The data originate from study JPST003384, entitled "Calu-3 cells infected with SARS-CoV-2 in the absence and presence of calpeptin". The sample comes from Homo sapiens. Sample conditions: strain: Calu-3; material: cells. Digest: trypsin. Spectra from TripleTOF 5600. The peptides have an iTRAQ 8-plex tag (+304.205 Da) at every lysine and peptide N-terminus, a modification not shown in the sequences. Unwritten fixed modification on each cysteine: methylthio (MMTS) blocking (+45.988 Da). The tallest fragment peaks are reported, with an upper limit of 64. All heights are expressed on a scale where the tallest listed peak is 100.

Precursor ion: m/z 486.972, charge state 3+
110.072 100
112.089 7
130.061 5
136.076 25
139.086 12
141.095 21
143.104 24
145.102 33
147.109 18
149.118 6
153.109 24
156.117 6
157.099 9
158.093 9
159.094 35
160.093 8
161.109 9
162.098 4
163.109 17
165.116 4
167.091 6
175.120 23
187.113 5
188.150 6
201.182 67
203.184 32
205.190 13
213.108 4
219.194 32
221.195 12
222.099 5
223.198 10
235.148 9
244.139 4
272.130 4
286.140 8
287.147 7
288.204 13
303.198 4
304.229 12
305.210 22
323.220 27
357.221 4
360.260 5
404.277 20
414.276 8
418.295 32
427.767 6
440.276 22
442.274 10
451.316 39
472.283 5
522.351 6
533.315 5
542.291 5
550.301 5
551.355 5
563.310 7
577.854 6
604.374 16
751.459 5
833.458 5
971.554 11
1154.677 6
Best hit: VFFRPGK
How sure: 0.85
Close rivals: none in contention
PTMs: only the fixed ones
Chemical formula: C56[13C]14H111N17[15N]2O14
Bonds covered: 4 of 6
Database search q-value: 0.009
From protein: Unconventional myosin-VI (MYO6, Q9UM54)
Residues: 756-762
Precursor neutral mass: 1457.894 Da
Fragment assignments:
* 451.316 = y1
* 303.198 = y3++
* 404.277 = b1
* 551.355 = b2
* 427.767 = b4++
* 305.210 = cleaved tag